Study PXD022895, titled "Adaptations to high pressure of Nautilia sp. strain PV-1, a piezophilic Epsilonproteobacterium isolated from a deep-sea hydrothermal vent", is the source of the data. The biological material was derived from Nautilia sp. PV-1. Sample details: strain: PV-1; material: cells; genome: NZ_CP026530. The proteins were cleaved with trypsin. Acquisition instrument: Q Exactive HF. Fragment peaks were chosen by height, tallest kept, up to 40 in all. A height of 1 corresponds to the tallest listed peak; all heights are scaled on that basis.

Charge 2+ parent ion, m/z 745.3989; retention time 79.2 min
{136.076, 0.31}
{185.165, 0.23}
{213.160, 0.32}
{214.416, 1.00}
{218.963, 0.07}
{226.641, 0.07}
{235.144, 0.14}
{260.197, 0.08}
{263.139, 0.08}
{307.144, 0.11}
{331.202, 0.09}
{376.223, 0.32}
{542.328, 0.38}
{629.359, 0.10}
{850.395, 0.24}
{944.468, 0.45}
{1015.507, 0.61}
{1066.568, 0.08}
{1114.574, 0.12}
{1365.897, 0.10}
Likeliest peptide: VLYVAGEESPGQIK
Confidence: 0.99
Molecular formula: C67H108N16O22 | Calculated mass: 1488.7824 Da | Mass error: +0.6 ppm | Bonds covered: 7 of 13 | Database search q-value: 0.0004 | Source protein: DNA repair protein RadA (radA, B9L6D5) | Position in protein: 112-125 | Observed mass: 1488.783 Da
Annotated peaks: 136.076 = immonium Y | 185.165 = a(2) | 213.160 = b(2) | 235.144 = internal YV-CO | 260.197 = y(2) | 263.139 = internal YV | 376.223 = b(3) | 542.328 = y(5) | 629.359 = y(6) | 944.468 = y(9) | 1015.507 = y(10) | 1114.574 = y(11)